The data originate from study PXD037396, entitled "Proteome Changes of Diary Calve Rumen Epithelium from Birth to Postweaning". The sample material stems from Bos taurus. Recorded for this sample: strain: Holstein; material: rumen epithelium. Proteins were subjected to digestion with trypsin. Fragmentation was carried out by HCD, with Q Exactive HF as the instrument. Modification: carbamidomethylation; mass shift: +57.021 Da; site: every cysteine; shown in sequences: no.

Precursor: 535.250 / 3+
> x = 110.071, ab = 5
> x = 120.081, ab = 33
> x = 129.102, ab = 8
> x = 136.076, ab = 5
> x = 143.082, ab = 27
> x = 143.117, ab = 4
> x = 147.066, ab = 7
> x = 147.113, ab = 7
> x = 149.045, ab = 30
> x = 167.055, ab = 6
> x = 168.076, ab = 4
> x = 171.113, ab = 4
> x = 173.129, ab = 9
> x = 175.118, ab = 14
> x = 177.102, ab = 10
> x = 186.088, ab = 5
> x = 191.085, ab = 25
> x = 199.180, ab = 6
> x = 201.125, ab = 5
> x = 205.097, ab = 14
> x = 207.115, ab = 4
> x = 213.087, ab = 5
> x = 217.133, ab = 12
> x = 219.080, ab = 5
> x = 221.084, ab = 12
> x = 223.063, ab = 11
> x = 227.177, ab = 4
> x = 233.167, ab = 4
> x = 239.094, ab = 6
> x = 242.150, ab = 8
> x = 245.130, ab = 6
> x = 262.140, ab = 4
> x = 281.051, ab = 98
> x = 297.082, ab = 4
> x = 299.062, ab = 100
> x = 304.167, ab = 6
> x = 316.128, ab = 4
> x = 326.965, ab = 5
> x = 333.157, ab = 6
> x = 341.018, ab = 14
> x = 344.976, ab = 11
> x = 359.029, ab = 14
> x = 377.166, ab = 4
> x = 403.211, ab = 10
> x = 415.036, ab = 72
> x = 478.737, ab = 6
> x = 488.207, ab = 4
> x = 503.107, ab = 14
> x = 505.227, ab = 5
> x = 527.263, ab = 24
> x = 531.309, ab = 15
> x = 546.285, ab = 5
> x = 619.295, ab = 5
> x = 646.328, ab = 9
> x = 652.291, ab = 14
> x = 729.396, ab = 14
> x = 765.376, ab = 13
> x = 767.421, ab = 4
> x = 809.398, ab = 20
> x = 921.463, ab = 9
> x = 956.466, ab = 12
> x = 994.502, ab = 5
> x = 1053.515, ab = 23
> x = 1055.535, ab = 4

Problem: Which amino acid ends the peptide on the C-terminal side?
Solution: Arginine, written R.

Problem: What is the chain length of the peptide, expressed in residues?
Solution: It has 13 residues.

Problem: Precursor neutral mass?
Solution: It is 1602.728 Da, since (m/z − 1.00728) × 3 gives that value.

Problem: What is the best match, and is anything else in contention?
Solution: SMQGFPFYDKPMR
Match confidence: 0.99

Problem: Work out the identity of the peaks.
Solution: imm(F) (120.081); imm(Y) (136.076); y1 (175.118); a2 (191.085); b2 (219.080); internal QGF (333.157); y3 (403.211); y7²⁺ (478.737); y8²⁺ (527.263); y4 (531.309); y5 (646.328); y6 (809.398); y7 (956.466); y8 (1053.515)
Further peaks fit a co-eluting peptide: FGVLFQDDK [z=2] - y1 (147.113); b2 (205.097); y2 (262.140); b3 (304.167); y3 (377.166); y4 (505.227); y5 (652.291); y6 (765.376); y8 (921.463)